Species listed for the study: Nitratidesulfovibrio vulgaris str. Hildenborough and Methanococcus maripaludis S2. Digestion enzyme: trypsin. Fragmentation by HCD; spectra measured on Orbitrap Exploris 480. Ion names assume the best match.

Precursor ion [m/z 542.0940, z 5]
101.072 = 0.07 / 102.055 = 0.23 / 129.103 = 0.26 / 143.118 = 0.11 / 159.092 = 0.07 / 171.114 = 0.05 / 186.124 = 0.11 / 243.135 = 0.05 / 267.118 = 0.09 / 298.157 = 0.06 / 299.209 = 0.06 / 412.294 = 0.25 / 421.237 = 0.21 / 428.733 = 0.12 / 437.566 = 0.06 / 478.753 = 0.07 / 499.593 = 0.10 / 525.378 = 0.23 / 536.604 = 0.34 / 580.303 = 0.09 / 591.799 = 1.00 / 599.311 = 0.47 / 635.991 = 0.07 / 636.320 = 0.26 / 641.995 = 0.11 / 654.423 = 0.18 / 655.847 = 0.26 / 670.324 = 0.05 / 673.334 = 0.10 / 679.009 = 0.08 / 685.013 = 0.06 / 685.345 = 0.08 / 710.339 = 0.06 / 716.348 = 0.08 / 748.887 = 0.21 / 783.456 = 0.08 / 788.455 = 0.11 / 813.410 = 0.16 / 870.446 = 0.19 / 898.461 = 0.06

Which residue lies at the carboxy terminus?
Arginine, symbol R.

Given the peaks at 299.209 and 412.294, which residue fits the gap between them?
Observed difference: 113.085. Matching residue: leucine or isoleucine (L/I). Residue mass: 113.084.

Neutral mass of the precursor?
2705.434 Da, calculated as (m/z − 1.00728) × 5.

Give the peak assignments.
y11^2+ 591.799, y16^3+ 599.311, y12^2+ 655.847, b4 412.294, imm(E) 102.055, b5 525.378, y13^2+ 748.887, y8^2+ 421.237, b6 654.423, y14^2+ 813.410, int AV-CO 143.118, y17^3+ 641.995, y13^3+ 499.593, y15^3+ 580.303, y18^3+ M+1 685.345, imm(W) 159.092, imm(Q) 101.072, y9^2+ 478.753, b3 299.209, y18^3+ 685.013, y12^3+ 437.566, y16^2+ 898.461, int AV 171.114, int LE 243.135

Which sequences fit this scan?
KAVLLEEQGIEWKPEDTARPSGPR
Confidence in the match: 0.99

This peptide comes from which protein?
Polyribonucleotide nucleotidyltransferase (pnp, Q72ER6, Nitratidesulfovibrio vulgaris), residues 695 to 718.